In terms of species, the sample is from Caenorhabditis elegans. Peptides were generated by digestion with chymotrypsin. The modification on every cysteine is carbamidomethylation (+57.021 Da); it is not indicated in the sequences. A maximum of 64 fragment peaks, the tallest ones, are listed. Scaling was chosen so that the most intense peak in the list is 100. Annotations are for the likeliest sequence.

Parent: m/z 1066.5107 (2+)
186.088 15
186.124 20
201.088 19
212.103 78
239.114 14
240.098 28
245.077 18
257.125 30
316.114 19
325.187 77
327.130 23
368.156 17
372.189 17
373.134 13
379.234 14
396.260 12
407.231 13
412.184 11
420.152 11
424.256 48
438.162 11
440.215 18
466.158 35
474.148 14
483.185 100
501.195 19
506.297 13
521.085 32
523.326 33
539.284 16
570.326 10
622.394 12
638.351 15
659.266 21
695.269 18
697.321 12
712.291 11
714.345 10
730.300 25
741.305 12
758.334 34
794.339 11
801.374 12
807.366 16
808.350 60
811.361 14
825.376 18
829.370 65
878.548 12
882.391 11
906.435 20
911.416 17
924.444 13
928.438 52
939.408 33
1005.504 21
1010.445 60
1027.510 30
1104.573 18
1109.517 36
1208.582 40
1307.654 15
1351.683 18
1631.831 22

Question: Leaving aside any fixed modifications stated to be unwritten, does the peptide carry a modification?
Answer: Modifications to report: none.

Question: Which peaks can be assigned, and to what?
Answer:
882.391 → y7
939.408 → y8 +G
1010.445 → y9 +A
1109.517 → y10 +V
1208.582 → y11 +V
1307.654 → y12 +V
1631.831 → y15 +PNL
186.088 → b2 +QG
257.125 → b3 +A
501.195 → b5 +ED
712.291 → b7 +PN
825.376 → b8 +L
924.444 → b9 +V
239.114 → b3-H2O
240.098 → b3-NH3
368.156 → b4-H2O
483.185 → b5-H2O
695.269 → b7-NH3
807.366 → b8-H2O
808.350 → b8-NH3
906.435 → b9-H2O
1005.504 → b10-H2O
1104.573 → b11-H2O
186.124 → internal GK
201.088 → internal AE
212.103 → internal PN
245.077 → internal ED
316.114 → internal AED
325.187 → internal PNL
327.130 → internal DPN
372.189 → internal AGKD
373.134 → internal GAED
424.256 → internal PNLV
440.215 → internal DPNL
474.148 → internal DEND
523.326 → internal PNLVV
622.394 → internal PNLVVV

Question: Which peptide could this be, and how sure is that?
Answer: QGAEDPNLVVVAGKDENDVY [99%]

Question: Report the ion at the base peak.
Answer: m/z: 483.185 | Ion: b5-H2O | Description: the first 5 residues (QGAED), charge 1+ after loss of water

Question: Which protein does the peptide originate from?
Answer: K Homology domain-containing protein (vgln-1, Q17832), residues 1116 to 1135.